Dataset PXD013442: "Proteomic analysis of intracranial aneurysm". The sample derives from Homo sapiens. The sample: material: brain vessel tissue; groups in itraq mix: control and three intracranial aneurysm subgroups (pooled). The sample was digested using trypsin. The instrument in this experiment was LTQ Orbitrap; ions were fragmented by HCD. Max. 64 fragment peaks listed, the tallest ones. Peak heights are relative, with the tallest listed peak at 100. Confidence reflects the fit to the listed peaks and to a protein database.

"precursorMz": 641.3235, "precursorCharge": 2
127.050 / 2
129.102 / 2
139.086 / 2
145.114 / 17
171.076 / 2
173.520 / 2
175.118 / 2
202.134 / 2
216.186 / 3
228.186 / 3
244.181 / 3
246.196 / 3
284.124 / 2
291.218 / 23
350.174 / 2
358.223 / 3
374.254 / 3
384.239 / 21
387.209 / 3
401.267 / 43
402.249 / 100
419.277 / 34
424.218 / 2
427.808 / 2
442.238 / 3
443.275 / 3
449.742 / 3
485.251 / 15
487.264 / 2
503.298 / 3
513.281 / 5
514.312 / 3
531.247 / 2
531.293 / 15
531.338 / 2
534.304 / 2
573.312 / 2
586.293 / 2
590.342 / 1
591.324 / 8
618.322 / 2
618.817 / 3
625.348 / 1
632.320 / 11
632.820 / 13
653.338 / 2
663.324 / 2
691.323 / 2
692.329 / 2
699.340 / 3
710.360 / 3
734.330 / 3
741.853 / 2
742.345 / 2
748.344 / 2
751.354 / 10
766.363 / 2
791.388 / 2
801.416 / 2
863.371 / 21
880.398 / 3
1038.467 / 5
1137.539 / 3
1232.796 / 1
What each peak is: y1 (291.22); y2 (419.28); y3 (534.30); y4 (591.32); y5 (751.35); y6 (880.40); y8 (1038.47); b1 (244.18); b3 (402.25); b4 (531.29); b5 (691.32); b6 (748.34); b7 (863.37); y2-H2O (401.27); y4-H2O (573.31); y5-NH3 (734.33); b3-H2O (384.24); b4-H2O (513.28); a1 (216.19); a3 (374.25); a4 (503.30); a5 (663.32); precursor-H2O++ (632.32); precursor-H2O++ iso1 (632.82)
Likeliest peptide: (+144.10)-VGTEC(+57.02)GN(+0.98)QK(+144.10) - high
Mass error: +3.9 ppm; Intensity explained: 75%; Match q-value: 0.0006